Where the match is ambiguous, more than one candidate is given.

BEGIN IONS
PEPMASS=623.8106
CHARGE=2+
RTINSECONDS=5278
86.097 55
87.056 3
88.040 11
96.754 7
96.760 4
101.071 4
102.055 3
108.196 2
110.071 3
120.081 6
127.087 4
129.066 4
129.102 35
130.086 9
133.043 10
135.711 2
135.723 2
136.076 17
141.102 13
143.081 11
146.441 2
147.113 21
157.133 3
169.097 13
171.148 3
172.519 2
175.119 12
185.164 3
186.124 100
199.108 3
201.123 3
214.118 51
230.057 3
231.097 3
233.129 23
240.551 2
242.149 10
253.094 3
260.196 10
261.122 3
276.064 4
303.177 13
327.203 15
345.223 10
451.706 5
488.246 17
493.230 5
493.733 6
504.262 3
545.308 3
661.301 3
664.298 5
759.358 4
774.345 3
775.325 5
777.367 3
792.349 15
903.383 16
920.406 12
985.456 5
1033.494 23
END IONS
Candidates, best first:
1. NVIQQC[+57.0215]DELK	high, 99%
Share of listed intensity explained: 66%
Protein: Spectrin beta chain (TRIADDRAFT_33212, B3SCB9)
Location: 1060-1069
Assigned peaks:
86.097,imm L/I
87.056,a1
88.040,imm D
101.071,imm Q
102.055,imm E
129.102,y1-H2O
130.086,y1-NH3
133.043,imm C(cam)
147.113,y1
186.124,a2
214.118,b2
242.149,IQ internal
260.196,y2
276.064,C[+57.0215]D internal
327.203,b3
451.706,y7-H2O++
504.262,y4
664.298,y5
774.345,y6-H2O
775.325,y6-NH3
792.349,y6
903.383,y7-NH3
920.406,y7
1033.494,y8

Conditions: Taxonomy: Trichoplax sp. H2. Recorded for this sample: material: whole animals. Proteolysis: trypsin. MS/MS on Q Exactive, fragmentation by HCD.